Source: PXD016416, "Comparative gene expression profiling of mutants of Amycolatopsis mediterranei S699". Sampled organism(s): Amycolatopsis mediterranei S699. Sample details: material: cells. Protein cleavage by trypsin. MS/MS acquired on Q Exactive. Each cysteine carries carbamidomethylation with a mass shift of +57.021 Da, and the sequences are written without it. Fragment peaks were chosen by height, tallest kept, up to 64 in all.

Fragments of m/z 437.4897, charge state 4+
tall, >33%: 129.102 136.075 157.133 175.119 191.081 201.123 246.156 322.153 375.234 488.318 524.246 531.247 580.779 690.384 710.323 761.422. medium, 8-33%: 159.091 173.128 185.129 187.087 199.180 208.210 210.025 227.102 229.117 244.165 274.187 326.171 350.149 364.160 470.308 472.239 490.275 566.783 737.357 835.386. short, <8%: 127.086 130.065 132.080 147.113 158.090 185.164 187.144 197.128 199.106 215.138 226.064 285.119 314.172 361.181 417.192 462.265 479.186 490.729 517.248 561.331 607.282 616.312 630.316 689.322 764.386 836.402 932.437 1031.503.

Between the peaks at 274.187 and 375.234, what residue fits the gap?
The separation is 101.047, consistent with threonine (T) at residue mass 101.048.

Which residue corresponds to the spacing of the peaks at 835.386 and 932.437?
Difference 97.051, in line with proline (P) (residue mass 97.053).

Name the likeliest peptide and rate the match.
VEKDPEHPEVVLTVR [confident, 99%]

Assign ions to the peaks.
158.090 is y1-NH3, 175.119 is y1, 201.123 is a2, 229.117 is b2, 274.187 is y2, 326.171 is PEV internal, 364.160 is PEH internal, 375.234 is y3, 470.308 is y4-H2O, 472.239 is b4, 479.186 is DPEH internal, 488.318 is y4, 531.247 is b9^2, 580.779 is b10^2, 630.316 is b11^2, 689.322 is PEHPEV internal, 835.386 is b7, 932.437 is b8

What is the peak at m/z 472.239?
m/z 472.239 corresponds to b4, i.e. the first 4 residues (VEKD), charge 1+.

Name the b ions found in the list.
b2, b4, b7, b8, b9, b10 and b11.

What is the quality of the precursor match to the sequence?
Theory gives m/z 437.4901; the error is then -0.9 ppm.

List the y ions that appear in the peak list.
y1, y2, y3 and y4.